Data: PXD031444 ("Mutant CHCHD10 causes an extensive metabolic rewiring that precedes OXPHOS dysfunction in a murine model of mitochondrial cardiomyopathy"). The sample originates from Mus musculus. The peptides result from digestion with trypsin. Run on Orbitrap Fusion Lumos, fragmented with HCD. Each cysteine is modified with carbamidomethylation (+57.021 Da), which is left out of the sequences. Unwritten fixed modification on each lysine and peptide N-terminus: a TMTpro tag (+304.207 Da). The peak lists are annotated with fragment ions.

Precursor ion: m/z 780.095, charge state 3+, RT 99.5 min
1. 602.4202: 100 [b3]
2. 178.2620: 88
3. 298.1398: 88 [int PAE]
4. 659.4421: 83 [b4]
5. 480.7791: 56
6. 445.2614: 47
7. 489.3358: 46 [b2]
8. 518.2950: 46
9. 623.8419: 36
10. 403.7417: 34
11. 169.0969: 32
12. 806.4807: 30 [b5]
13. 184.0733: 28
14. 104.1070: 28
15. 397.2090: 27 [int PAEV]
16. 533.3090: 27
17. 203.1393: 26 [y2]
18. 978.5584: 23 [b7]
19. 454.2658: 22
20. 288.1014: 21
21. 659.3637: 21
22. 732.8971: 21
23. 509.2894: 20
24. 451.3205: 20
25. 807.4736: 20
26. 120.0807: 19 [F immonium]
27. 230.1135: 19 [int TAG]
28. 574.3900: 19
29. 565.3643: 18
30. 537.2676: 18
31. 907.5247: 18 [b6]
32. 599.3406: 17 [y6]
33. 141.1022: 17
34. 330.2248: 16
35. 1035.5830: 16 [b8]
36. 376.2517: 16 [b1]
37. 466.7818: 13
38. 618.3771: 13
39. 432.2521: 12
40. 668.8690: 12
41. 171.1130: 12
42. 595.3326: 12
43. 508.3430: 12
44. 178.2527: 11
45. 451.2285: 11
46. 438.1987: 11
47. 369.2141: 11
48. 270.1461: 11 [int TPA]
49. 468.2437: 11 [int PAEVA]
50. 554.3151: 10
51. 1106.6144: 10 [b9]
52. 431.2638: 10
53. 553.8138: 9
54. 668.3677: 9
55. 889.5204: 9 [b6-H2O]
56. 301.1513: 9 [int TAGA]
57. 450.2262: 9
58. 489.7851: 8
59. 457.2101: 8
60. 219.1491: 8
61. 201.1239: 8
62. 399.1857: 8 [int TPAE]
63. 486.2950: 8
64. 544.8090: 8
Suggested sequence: ALIGM[+15.9949]TAGATGAFVGTPAEVAL
P(correct): 0.99
Competing matches: none
Mods: oxidation on M5; Formula: C98[13C]7H173N23[15N]2O32S; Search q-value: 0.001; Protein: Mitochondrial 2-oxoglutarate/malate carrier protein (Slc25a11, Q9CR62); Protein positions: 123-144; Protein's organism: Mus musculus; Observed mass: 2337.263 Da; Specificity: one end was not made by the enzyme; Order not fixed by the main ion series: T10-T16, P17-V20, A21-L22